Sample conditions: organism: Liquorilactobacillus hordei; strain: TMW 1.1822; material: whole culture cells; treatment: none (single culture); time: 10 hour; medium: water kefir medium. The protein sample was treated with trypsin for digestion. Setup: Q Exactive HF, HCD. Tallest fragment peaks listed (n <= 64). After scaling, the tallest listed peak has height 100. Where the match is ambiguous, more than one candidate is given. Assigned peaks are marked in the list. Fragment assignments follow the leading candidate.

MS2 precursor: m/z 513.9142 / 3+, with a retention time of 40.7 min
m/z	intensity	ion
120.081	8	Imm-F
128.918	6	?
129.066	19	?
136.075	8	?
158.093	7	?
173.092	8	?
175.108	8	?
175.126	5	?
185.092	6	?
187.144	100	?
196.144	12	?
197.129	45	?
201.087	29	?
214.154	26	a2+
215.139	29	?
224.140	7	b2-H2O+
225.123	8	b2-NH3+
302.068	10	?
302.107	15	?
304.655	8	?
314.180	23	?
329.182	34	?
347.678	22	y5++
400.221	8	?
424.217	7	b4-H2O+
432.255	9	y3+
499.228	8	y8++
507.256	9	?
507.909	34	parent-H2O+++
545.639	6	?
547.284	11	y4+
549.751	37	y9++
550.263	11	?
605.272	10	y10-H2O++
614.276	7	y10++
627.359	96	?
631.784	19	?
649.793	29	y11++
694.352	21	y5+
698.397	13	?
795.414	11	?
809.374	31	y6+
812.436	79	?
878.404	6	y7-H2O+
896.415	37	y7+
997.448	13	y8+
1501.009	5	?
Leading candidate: QIAETTSDFDREK
P(correct): 99%
Molecular formula: C64H102N18O26 | Theoretical neutral mass: 1538.7213 Da | Explained intensity: 35% | Bonds covered: 9 of 12 | Neutral mass: 1538.721 Da